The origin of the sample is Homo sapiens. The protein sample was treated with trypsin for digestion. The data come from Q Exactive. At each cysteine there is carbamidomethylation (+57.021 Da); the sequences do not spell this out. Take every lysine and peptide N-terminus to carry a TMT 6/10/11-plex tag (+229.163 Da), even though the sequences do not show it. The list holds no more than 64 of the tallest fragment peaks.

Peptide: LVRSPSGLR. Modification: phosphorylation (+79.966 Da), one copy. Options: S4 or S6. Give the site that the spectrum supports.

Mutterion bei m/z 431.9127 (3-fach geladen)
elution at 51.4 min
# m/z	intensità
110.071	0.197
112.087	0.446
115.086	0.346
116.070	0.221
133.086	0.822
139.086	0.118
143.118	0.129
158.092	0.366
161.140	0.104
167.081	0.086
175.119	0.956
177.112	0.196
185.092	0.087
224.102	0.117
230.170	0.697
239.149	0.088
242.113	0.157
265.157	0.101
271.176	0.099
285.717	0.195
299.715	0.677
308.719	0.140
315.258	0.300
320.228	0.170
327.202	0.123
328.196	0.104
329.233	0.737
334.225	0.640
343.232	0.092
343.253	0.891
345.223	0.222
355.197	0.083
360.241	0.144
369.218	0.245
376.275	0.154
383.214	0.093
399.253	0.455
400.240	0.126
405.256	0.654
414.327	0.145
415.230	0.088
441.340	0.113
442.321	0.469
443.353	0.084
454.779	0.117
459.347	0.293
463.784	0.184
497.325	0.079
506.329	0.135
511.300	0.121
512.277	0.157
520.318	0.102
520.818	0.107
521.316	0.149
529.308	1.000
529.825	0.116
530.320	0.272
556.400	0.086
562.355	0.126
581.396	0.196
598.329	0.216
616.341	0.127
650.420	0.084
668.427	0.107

The answer is S4, corresponding to LVRS(ph)PSGLR. y5(2+) at 265.157, b4(2+) at 383.214 and y5 at 529.308 will fit S4 but will not fit S6.

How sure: 99%
Ions assigned: 112.087 -> imm R-NH3 | 158.092 -> y1-NH3 | 167.081 -> int PS-H2O | 175.119 -> y1 | 185.092 -> int PS | 224.102 -> int PSG-H2O | 230.170 -> cleaved tag | 242.113 -> int PSG | 265.157 -> y5(2+) | 271.176 -> y2-NH3 | 299.715 -> b3(2+) | 315.258 -> a1 | 328.196 -> y3-NH3 | 334.225 -> b4-H3PO4(2+) | 343.253 -> b1 | 345.223 -> y3 | 355.197 -> int PSGL | 383.214 -> b4(2+) | 399.253 -> precursor-H3PO4(3+) | 414.327 -> a2 | 415.230 -> y4-NH3 | 442.321 -> b2 | 454.779 -> b7-H3PO4(2+) | 511.300 -> y5-H2O | 512.277 -> y5-NH3 | 529.308 -> y5 | 581.396 -> b3-NH3 | 598.329 -> y6-H3PO4